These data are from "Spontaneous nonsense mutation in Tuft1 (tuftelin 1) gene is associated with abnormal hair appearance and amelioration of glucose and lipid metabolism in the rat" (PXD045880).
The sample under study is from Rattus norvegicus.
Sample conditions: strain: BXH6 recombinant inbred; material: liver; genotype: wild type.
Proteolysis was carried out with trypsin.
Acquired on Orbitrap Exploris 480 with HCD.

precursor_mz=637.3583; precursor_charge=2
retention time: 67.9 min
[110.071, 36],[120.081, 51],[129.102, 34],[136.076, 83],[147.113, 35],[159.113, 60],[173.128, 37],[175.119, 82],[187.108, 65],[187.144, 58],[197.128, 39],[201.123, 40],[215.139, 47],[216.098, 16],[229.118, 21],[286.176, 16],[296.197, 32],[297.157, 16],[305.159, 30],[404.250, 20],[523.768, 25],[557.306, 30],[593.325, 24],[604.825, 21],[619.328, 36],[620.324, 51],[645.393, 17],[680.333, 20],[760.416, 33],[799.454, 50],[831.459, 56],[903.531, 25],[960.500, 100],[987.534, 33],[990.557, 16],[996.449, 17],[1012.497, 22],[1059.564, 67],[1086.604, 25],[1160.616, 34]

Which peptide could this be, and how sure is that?
ITVEADLQGLSK
Confidence: 99%

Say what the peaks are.
960.500: y9+
1059.564: y10+
187.144: a2+
831.459: y8+
215.139: b2+
197.128: b2-H2O+
147.113: y1+
129.102: y1-H2O+
1160.616: y11+
760.416: y7+
296.197: b3-H2O+
404.250: y4+
645.393: y6+

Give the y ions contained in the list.
y1, y4, y6, y7, y8, y9, y10 and y11.